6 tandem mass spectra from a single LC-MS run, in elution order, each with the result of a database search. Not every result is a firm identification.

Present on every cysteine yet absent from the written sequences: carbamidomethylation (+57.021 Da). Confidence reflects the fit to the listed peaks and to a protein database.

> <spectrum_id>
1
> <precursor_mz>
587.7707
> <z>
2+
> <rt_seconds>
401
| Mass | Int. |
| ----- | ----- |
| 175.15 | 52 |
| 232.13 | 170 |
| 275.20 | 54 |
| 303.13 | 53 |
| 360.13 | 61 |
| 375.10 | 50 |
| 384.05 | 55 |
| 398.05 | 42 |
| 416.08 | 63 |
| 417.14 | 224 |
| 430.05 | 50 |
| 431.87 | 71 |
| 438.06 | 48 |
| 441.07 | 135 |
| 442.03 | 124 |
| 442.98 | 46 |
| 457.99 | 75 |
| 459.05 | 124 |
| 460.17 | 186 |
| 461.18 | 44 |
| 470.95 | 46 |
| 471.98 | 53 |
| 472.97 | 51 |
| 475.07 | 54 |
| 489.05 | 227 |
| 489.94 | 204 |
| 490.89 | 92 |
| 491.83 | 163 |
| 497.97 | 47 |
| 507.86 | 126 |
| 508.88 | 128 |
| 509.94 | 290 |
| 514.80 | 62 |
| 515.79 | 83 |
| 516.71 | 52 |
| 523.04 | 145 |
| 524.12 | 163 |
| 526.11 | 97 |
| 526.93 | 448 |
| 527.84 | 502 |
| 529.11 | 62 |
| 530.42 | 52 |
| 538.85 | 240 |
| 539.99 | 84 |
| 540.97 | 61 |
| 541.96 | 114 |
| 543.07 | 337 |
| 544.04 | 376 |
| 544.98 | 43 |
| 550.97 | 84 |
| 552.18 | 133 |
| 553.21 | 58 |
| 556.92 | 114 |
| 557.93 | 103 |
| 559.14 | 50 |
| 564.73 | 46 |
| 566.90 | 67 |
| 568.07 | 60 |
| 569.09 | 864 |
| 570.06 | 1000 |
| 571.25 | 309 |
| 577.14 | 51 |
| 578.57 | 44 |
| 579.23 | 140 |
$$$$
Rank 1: PNACKDEQGR
Est. probability: 65%
Peak labels: 175.15 = y1 | 232.13 = y2 | 360.13 = y3 | 489.05 = y4

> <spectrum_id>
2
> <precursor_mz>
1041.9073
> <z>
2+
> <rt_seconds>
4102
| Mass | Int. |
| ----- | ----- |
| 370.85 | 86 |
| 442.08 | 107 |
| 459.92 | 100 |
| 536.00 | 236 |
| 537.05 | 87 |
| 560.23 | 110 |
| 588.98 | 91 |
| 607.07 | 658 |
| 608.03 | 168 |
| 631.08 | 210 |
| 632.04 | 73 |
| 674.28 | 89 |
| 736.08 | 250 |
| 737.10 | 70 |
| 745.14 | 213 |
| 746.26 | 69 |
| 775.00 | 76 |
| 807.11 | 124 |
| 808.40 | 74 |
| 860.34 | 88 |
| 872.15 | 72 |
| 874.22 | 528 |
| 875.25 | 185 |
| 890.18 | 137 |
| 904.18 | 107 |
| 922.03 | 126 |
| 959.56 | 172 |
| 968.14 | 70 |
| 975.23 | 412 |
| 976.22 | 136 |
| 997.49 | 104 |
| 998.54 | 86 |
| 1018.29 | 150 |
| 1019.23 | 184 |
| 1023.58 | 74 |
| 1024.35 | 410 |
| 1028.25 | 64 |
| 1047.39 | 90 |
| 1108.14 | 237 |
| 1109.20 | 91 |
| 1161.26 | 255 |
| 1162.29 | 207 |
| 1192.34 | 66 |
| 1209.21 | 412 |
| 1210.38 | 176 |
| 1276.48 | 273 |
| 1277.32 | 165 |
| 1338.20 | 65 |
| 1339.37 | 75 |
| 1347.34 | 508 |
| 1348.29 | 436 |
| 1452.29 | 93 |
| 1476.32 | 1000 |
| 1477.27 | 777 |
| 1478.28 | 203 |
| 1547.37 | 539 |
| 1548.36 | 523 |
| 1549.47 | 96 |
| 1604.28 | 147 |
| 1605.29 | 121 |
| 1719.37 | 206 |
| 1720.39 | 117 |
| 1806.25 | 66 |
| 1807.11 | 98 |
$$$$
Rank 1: (+26)-RDDFANETADDAEAGDSEE
Est. probability: 80%
Peak labels: 536.00 = y5 | 607.07 = y6 | 736.08 = y7 | 807.11 = y8 | 922.03 = y9 | 1108.14 = y11 | 1209.21 = y12 | 1338.20 = y13 | 1452.29 = y14 | 560.23 = b4 | 631.08 = b5 | 745.14 = b6 | 874.22 = b7 | 975.23 = b8 | 1161.26 = b10 | 1347.34 = b12 | 674.28 = b12++ | 1476.32 = b13 | 1547.37 = b14 | 1719.37 = b16 | 860.34 = b16++ | 968.14 = b18++ | 588.98 = y6-H2O | 1019.23 = y10-H2O | 1028.25 = b9-H2O | 1018.29 = a9 | 904.18 = y9-H2O or b17++ | 537.05 = y5 isotope | 608.03 = y6 isotope | 632.04 = b5 isotope | 737.10 = y7 isotope | 746.26 = b6 isotope | 875.25 = b7 isotope | 976.22 = b8 isotope | 1109.20 = y11 isotope | 1162.29 = b10 isotope | 1210.38 = y12 isotope | 1348.29 = b12 isotope | 1477.27 = b13 isotope | 1548.36 = b14 isotope | 1720.39 = b16 isotope

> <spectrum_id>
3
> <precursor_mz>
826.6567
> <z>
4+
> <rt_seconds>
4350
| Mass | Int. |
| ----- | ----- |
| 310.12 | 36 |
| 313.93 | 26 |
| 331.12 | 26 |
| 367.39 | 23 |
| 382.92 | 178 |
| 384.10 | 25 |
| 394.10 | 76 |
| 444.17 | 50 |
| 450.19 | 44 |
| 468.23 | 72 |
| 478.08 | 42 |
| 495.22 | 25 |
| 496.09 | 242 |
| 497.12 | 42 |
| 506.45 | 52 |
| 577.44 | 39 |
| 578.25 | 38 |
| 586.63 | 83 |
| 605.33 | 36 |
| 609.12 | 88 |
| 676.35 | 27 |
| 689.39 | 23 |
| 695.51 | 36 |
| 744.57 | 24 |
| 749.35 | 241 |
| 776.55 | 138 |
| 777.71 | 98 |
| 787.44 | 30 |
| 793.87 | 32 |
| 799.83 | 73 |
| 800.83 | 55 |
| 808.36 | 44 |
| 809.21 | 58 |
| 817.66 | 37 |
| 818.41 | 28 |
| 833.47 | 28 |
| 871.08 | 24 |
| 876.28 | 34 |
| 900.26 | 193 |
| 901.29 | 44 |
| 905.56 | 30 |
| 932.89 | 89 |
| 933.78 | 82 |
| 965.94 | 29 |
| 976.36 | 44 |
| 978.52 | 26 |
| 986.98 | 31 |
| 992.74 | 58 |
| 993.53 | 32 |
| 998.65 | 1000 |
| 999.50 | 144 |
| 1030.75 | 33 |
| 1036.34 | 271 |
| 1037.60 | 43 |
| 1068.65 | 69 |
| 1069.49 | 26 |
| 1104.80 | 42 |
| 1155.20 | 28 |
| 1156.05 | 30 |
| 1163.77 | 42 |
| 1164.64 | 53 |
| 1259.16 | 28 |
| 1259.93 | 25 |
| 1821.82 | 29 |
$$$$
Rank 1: VPLPVVAQTAPEQQEENNADNRDNGGMPRR selected as M+1
Est. probability: 70%
Lower-ranked matches: VPLPVVAQTAPEQ(deam)QEENNADNRDNGGMPRR (10%)
Peak labels (best match): 331.12 = y2 | 586.63 = y10++ | 793.87 = y14++ | 986.98 = y17++ | 900.26 = y24+++ | 998.65 = y27+++ | 1036.34 = y28+++ | 310.12 = b3 | 506.45 = b5 | 605.33 = b6 | 676.35 = b7 | 905.56 = b9 | 577.44 = a6 | 776.55 = y20+++ or a8

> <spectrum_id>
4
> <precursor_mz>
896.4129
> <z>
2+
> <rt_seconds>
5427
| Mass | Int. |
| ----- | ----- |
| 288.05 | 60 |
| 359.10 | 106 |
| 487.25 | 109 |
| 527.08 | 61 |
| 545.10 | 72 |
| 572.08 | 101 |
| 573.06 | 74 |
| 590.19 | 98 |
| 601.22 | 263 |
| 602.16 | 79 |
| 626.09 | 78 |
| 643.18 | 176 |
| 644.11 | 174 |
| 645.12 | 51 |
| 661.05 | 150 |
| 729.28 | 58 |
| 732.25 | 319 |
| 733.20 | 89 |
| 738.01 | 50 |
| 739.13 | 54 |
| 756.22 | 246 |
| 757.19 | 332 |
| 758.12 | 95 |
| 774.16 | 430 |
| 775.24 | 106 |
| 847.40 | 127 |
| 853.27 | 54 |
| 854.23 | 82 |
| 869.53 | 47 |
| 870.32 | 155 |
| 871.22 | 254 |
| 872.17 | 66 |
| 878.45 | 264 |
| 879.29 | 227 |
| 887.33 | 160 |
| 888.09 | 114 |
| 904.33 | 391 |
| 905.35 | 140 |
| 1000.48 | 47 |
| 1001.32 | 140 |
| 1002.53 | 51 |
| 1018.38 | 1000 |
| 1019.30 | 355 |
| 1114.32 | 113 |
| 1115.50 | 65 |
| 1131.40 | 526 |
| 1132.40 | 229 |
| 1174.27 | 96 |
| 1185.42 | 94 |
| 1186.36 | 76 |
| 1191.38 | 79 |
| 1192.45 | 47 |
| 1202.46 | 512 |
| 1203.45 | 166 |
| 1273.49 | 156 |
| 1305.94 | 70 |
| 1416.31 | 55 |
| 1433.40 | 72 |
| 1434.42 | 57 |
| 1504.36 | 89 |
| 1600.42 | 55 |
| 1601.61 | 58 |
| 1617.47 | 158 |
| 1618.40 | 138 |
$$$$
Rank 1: NGYN(-nh3)SAALNGDMNQALR
Est. probability: 40%
Lower-ranked matches: N(-nh3)GYNSAALNGDMNQALR (30%)
Peak labels (best match): 288.05 = y2 | 359.10 = y3 | 487.25 = y4 | 601.22 = y5 | 732.25 = y6 | 847.40 = y7 | 904.33 = y8 | 1018.38 = y9 | 1131.40 = y10 | 1202.46 = y11 | 1273.49 = y12 | 729.28 = y14++ | 590.19 = b6 | 661.05 = b7 | 774.16 = b8 | 1191.38 = b12 | 1433.40 = b14 | 1504.36 = b15 | 1617.47 = b16 | 1000.48 = y9-H2O | 1001.32 = y9-NH3 | 1114.32 = y10-NH3 | 1185.42 = y11-NH3 | 572.08 = b6-H2O | 643.18 = b7-H2O | 756.22 = b8-H2O | 757.19 = b8-NH3 | 870.32 = b9-H2O | 871.22 = b9-NH3 | 1174.27 = b12-NH3 | 1416.31 = b14-NH3 | 1600.42 = b16-NH3 | 602.16 = y5 isotope | 733.20 = y6 isotope | 758.12 = b8-NH3 isotope | 775.24 = b8 isotope | 872.17 = b9-NH3 isotope | 905.35 = y8 isotope | 1019.30 = y9 isotope | 1115.50 = y10-NH3 isotope | 1132.40 = y10 isotope | 1186.36 = y11-NH3 isotope | 1192.45 = b12 isotope | 1203.45 = y11 isotope | 1434.42 = b14 isotope | 1601.61 = b16-NH3 isotope | 1618.40 = b16 isotope

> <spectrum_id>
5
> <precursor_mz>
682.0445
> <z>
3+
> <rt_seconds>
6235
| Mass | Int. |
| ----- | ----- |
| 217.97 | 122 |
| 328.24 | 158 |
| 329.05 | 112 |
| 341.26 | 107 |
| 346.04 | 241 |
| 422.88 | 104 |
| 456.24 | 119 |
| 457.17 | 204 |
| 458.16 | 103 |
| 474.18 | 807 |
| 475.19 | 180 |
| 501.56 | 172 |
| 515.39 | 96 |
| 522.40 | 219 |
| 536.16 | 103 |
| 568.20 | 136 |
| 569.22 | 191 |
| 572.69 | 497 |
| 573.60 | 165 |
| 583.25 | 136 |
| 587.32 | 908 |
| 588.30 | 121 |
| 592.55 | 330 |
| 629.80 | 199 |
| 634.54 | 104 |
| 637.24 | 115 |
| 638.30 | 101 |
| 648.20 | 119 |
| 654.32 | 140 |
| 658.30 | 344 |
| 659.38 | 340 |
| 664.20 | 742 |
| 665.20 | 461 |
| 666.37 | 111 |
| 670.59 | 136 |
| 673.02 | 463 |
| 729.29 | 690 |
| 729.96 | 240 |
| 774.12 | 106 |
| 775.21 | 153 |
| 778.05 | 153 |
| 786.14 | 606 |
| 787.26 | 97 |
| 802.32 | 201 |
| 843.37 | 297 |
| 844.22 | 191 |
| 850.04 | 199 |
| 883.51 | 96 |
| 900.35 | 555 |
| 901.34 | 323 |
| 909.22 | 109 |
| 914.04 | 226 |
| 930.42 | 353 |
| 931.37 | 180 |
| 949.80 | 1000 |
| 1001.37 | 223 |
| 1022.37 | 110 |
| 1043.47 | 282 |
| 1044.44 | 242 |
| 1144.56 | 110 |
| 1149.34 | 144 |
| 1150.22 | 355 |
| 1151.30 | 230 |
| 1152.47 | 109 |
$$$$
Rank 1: (+26)-KGYINSLGALTGGQALQQAK
Est. probability: 75%
Peak labels: 217.97 = y2 | 346.04 = y3 | 474.18 = y4 | 587.32 = y5 | 658.30 = y6 | 843.37 = y8 | 900.35 = y9 | 1001.37 = y10 | 802.32 = b7 | 930.42 = b9 | 1043.47 = b10 | 522.40 = b10++ | 1144.56 = b11 | 572.69 = b11++ | 629.80 = b13++ | 729.29 = b15++ | 786.14 = b16++ | 850.04 = b17++ | 914.04 = b18++ | 949.80 = b19++ | 457.17 = y4-NH3 | 569.22 = y5-H2O | 475.19 = y4 isotope | 588.30 = y5 isotope | 844.22 = y8 isotope | 901.34 = y9 isotope | 931.37 = b9 isotope

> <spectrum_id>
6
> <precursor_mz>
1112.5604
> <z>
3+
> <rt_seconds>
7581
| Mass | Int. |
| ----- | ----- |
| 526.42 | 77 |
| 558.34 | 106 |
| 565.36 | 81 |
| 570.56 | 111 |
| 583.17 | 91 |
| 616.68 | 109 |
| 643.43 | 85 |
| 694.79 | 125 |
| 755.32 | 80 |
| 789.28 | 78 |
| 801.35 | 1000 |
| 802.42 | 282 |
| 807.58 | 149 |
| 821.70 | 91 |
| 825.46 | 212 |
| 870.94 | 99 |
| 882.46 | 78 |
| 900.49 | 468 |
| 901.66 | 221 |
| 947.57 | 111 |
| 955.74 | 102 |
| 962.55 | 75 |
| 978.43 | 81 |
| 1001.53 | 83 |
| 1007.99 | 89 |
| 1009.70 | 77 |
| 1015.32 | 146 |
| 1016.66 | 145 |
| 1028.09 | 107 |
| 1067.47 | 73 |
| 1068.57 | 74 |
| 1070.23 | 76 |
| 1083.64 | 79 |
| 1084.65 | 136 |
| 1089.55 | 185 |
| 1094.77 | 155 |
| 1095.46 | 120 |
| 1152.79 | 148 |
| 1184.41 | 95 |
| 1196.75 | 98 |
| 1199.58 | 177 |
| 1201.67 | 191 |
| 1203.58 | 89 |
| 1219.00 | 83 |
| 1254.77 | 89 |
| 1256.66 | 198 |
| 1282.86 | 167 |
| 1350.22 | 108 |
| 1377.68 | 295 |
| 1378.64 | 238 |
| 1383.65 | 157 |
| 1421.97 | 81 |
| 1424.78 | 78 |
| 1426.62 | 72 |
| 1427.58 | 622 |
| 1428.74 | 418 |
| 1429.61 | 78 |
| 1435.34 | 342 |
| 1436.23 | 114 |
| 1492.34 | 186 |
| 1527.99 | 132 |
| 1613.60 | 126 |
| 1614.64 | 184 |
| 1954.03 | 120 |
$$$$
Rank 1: APLANN(deam)GSVLEQSTPNKWPEWDVPGGQLTTK
Est. probability: 95%
Mass error: +3.7 ppm | Share of listed intensity explained: 55% | Order taken from the database: A1-L3, G7-S8, Q12-T14, P15-K17, P19-E20, P24-K31
Peak labels: 801.35 = y8 | 900.49 = y9 | 1015.32 = y10 | 1201.67 = y11 | 1427.58 = y13 | 1613.60 = y14 | 807.58 = y14++ | 1199.58 = y21++ | 870.94 = y23+++ | 1377.68 = y25++ | 1435.34 = y26++ | 1492.34 = y27++ | 1527.99 = y28++ | 825.46 = b9 | 1067.47 = b11 | 1383.65 = b14 | 1219.00 = b22++ | 882.46 = y9-H2O | 565.36 = b6-NH3 | 802.42 = y8 isotope | 901.66 = y9 isotope | 1428.74 = y13 isotope

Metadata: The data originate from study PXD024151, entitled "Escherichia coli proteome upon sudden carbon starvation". Biological source: Escherichia coli. Experimental condition: material: cells. Enzymatic digestion was performed using trypsin. Setup: LTQ Orbitrap Elite, CID. Fragments were measured at unit resolution, so match them within 0.5 m/z.